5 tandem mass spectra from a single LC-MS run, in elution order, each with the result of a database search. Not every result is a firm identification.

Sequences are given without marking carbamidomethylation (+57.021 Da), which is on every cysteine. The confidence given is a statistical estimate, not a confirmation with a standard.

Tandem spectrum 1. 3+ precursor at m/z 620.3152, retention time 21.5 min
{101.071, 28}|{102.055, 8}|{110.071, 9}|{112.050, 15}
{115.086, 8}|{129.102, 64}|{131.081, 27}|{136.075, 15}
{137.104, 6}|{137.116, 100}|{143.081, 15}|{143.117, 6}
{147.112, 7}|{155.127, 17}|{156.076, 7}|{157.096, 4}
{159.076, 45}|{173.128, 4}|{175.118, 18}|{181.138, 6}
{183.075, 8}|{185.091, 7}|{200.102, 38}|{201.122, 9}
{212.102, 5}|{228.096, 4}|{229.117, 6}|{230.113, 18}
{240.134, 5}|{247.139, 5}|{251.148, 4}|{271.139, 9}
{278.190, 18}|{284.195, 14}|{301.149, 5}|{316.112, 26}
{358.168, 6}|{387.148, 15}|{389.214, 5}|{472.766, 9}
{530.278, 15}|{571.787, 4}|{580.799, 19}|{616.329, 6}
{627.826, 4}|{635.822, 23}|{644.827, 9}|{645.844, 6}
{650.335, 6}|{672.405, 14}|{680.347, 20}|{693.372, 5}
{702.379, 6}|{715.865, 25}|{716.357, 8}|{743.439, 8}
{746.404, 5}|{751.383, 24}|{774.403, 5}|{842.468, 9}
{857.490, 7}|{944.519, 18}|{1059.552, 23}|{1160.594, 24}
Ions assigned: 101.071 is Imm-Q, 131.081 is a2, 159.076 is b2, 175.118 is y1, 200.102 is int. AAG, 212.102 is b3-H2O, 230.113 is b3, 271.139 is int. AAQ, 301.149 is int. AQT, 358.168 is b4, 472.766 is y9++, 530.278 is y10++, 571.787 is y11-H2O++, 580.799 is y11++, 635.822 is y12-H2O++, 644.827 is y12++, 672.405 is y6, 680.347 is y13++, 715.865 is y14++, 743.439 is y7, 751.383 is y15++, 857.490 is y8, 944.519 is y9, 1059.552 is y10, 1160.594 is y11
Rank 1: SAAQAAAQTN(+0.98)SNAAGKQLR, confident
Residues whose order the peaks leave open: S1-A2, A14-L18

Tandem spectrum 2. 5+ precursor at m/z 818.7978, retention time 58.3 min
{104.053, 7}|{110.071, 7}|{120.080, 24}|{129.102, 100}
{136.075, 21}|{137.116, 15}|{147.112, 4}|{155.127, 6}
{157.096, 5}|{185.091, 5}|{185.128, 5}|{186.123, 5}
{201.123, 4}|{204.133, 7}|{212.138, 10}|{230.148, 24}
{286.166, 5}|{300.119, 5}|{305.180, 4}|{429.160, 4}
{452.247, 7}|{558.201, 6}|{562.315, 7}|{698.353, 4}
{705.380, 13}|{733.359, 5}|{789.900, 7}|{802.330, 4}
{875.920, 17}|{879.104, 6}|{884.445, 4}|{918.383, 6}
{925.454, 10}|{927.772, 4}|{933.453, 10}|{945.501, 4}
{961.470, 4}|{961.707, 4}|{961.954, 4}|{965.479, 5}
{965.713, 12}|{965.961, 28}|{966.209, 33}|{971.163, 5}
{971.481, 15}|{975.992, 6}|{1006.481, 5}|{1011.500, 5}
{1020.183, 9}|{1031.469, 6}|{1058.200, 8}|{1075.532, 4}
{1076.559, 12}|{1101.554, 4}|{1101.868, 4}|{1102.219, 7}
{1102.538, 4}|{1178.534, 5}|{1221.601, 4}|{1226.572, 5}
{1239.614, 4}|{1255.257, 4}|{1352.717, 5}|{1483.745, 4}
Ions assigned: 104.053 is Imm-M, 110.071 is Imm-H, 120.080 is Imm-F, 129.102 is y1-H2O, 136.075 is Imm-Y, 147.112 is y1, 186.123 is y2-H2O, 204.133 is y2, 212.138 is b2-H2O, 230.148 is b2, 300.119 is int. PSD, 305.180 is y3, 429.160 is int. PSDE, 452.247 is y4, 558.201 is int. PSDEE, 733.359 is y13++, 789.900 is y14++, 875.920 is y16++, 879.104 is y24+++, 918.383 is b8, 925.454 is y17++, 933.453 is y25+++, 961.470 is b16-H2O++, 961.954 is b16-NH3++, 965.479 is y9, 971.163 is y26+++, 975.992 is y18++, 1011.500 is y19++, 1020.183 is y27+++, 1031.469 is b9, 1075.532 is y20++, 1101.554 is y29+++, 1178.534 is b10
Rank 1: TKPSDEEMLFIYGHYKQATVGDINTERPGMLDFTGK at M+1, fairly confident
Residues whose order the peaks leave open: T1-K2, P3-E7, G13-K16, G21-D22, N24-R27, P28-D32

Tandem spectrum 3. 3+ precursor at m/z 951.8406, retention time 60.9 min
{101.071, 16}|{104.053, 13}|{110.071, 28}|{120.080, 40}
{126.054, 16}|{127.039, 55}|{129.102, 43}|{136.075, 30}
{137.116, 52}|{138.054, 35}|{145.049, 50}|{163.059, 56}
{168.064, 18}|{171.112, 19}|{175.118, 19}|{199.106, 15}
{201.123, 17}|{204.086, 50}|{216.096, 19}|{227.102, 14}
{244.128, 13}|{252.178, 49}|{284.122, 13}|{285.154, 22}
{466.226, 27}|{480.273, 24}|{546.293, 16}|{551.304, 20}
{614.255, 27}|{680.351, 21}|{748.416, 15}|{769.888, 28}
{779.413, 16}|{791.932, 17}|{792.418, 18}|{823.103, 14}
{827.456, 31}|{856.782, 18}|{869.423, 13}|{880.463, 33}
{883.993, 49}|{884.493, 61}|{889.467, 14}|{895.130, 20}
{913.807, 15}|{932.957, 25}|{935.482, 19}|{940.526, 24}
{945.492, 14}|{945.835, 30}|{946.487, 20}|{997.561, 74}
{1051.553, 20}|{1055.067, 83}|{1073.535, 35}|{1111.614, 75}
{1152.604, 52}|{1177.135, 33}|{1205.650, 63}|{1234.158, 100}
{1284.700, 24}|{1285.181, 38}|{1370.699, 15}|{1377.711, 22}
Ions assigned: 104.053 is Imm-M, 136.075 is Imm-Y, 171.112 is b2, 175.118 is y1, 216.096 is int. NT, 244.128 is int. GSV, 285.154 is b3, 546.293 is y10++, 614.255 is b7-NH3, 748.416 is y13++, 791.932 is y14++, 827.456 is y15++, 856.782 is y24+++, 883.993 is y16++, 884.493 is y16++ iso1, 913.807 is y26+++, 935.482 is y9, 940.526 is y17++, 945.492 is precursor-H2O+++, 945.835 is precursor-NH3+++, 997.561 is y18++, 1055.067 is y19++, 1111.614 is y20++, 1177.135 is y21++, 1205.650 is y22++, 1234.158 is y23++, 1284.700 is y24++
Rank 1: IGNTGGMLDNILASKLYRPGSVAYVSR at M+1, fairly confident
Residues whose order the peaks leave open: K15-Y17, P19-S26

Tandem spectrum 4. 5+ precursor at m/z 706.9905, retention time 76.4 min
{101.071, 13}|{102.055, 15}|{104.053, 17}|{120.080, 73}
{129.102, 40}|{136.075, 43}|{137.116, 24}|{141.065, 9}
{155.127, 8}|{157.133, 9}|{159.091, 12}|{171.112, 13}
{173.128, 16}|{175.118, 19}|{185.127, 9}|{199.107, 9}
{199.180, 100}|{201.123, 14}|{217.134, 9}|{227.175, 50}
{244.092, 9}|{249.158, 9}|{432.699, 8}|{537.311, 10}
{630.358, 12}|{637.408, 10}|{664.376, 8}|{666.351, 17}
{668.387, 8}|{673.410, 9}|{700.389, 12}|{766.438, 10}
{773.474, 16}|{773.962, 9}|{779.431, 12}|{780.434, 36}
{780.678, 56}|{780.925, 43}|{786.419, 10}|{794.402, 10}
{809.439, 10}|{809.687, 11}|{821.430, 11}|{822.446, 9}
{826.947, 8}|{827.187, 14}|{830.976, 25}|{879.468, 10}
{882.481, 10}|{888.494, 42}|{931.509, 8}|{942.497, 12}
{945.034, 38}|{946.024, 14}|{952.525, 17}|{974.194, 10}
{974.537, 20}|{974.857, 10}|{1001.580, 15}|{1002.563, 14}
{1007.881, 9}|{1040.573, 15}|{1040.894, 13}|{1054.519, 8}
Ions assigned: 102.055 is Imm-E, 120.080 is Imm-F, 175.118 is y1, 199.180 is a2, 227.175 is b2, 630.358 is y16+++, 673.410 is y11++, 773.474 is y13++, 830.976 is y14++, 882.481 is y23+++, 888.494 is y15++, 931.509 is y24+++, 945.034 is y16++, 974.194 is y26+++, 1001.580 is y17++, 1007.881 is y27+++
Rank 1: LLADPTGAFGKETDLLLDDSLVSIFGNRRLKR, fairly confident
Residues whose order the peaks leave open: A3-P5, G7-A8, G10-L15, S20-L21, V22-K31

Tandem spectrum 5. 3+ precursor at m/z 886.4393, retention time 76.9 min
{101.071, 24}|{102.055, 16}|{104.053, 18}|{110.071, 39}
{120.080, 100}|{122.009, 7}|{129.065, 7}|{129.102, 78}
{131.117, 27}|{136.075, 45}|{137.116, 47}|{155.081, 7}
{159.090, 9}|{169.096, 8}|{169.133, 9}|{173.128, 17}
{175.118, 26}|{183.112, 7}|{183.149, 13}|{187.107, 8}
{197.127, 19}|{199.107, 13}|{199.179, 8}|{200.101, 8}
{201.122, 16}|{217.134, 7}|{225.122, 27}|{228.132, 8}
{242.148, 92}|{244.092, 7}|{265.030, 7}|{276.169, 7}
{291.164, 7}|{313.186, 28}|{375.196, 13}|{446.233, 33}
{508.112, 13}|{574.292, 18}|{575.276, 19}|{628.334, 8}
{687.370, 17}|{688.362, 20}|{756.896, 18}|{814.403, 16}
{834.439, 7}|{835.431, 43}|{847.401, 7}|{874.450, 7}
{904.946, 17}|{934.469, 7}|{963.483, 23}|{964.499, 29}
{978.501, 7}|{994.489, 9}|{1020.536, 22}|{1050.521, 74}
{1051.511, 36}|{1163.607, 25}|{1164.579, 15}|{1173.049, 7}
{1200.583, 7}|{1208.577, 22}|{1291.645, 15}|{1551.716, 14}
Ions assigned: 101.071 is Imm-Q, 102.055 is Imm-E, 104.053 is Imm-M, 120.080 is Imm-F, 173.128 is int. IS-CO, 175.118 is y1, 183.112 is int. IS-H2O, 200.101 is int. QA, 201.122 is int. IS, 225.122 is b2-NH3, 242.148 is b2, 276.169 is int. FK, 313.186 is b3, 375.196 is y3, 446.233 is y4, 575.276 is y5, 688.362 is y6, 835.431 is y7, 963.483 is y8, 978.501 is b9, 1050.521 is y9, 1163.607 is y10, 1173.049 is y20++, 1208.577 is y21++, 1291.645 is y11, 1551.716 is y13
Rank 1: IQASTMAFKQMEQISQFLQ(+0.98)AAER, leaning / IQASTMAFKQMEQISQ(+0.98)FLQAAER, doubtful
The peaks do not settle the modification site.

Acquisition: Taxonomy: Homo sapiens. Sample details: material: cell lysate; method: SILAC, Q Exactive; silac pair: MCF-10A vs MCF-7. The protease here was trypsin. Fragmentation was carried out by HCD.